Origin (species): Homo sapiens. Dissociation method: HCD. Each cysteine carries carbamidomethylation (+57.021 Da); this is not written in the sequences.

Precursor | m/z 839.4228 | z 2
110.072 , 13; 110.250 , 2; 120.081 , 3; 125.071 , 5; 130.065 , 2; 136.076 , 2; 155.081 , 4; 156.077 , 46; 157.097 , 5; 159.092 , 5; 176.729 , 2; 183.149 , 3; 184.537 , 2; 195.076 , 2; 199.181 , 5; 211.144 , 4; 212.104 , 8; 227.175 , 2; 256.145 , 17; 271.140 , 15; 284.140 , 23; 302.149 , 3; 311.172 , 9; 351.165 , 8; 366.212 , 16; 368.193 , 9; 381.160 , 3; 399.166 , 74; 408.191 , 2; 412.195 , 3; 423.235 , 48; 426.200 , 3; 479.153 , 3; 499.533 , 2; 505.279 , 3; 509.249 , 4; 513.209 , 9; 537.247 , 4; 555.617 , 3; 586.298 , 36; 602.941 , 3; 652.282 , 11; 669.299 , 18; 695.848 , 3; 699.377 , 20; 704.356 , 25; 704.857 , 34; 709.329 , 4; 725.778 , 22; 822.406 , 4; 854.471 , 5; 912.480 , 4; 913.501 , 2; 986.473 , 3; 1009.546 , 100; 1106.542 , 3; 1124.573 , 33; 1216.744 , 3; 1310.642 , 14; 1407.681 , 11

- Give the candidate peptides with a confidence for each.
  VGNPWDPNVLYGPLH [secure]

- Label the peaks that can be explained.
  110.072 immonium H, 136.076 immonium Y, 155.081 internal GP, 156.077 y1, 157.097 b2, 159.092 immonium W, 183.149 internal PL-CO, 211.144 internal PL, 212.104 internal NP, 256.145 internal PW-CO, 271.140 b3, 284.140 internal PW, 311.172 internal PNV, 351.165 b4-NH3, 366.212 y3, 368.193 b4, 399.166 internal PWD, 423.235 y4, 426.200 internal DPNV, 505.279 y9^2, 513.209 internal NPWD, 537.247 b5-NH3, 586.298 y5, 669.299 b6, 695.848 y12-NH3^2, 699.377 y6, 704.356 y12^2, 704.857 y12^2 isotope, 709.329 internal PWDPNV, 1009.546 y9, 1124.573 y10, 1310.642 y11

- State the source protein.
  Alpha-aminoadipic semialdehyde dehydrogenase (ALDH7A1, P49419), residues 359 to 373.

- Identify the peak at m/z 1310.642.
  At m/z 1310.642: y11, corresponding to the last 11 residues (WDPNVLYGPLH), charge 1+.

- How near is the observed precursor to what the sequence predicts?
  The calculated m/z comes out at 839.4228, for an error of 0.0 ppm.